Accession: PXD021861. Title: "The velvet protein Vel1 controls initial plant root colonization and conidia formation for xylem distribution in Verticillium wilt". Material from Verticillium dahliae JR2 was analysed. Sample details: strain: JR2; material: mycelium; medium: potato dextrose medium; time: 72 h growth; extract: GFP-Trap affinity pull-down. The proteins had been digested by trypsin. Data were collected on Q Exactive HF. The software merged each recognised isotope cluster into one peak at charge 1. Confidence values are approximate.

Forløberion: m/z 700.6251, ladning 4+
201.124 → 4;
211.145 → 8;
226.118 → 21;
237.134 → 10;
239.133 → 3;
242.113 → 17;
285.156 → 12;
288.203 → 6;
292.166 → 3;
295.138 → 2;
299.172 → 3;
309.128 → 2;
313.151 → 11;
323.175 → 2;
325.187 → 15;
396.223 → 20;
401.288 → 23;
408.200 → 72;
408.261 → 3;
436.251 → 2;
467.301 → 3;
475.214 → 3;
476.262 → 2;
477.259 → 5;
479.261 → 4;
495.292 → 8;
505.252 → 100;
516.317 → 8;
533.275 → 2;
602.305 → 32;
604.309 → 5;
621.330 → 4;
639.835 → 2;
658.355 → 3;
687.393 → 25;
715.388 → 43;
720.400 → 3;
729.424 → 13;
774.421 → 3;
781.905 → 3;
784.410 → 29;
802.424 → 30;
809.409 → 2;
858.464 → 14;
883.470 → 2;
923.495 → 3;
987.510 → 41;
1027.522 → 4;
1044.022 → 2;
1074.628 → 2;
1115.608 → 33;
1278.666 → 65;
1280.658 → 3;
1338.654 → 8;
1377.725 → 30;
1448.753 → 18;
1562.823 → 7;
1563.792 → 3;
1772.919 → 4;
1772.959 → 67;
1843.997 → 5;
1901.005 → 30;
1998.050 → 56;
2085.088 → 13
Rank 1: VHGGGPPISPGAPLNAVYKEENVDILR
Probability: 99%
Chemical formula: C125H199N35O38
Calculated mass: 2798.4715 Da
Mass error: -0.1 ppm
Backbone bonds with an ion: 20 of 26
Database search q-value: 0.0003
Stretches of unproven order: V1-H2, P13-L14, N22-V23, L26-R27
Peak identities: b6 = 505.252 | b5 = 408.200 | y15 = 1772.959 | y10 = 1278.666 | y18 = 1998.050 | b8 = 715.388 | y8 = 987.510 | y9 = 1115.608 | b7 = 602.305 | y17 = 1901.005 | y11 = 1377.725 | b9 = 802.424 | b9-H2O = 784.410 | a8 = 687.393 | y3 = 401.288 | internal PGA = 226.118 | internal APLN = 396.223 | y12 = 1448.753 | internal SPG = 242.113 | internal PLN = 325.187 | y7 = 858.464 | y19 = 2085.088 | y6 = 729.424 | internal NAV = 285.156 | internal SPGA = 313.151 | b2 = 237.134 | internal PI = 211.145 | internal PLNAV = 495.292 | y4 = 516.317 | y13 = 1562.823 | y2 = 288.203 | y16 = 1843.997 | a6 = 477.259 | internal IS = 201.124 | b12 = 1027.522 | a9 = 774.421 | internal YK = 292.166 | y13^2 = 781.905 | internal PLNAVY = 658.355 | internal LNA = 299.172 | y10^2 = 639.835 | internal HGGG = 309.128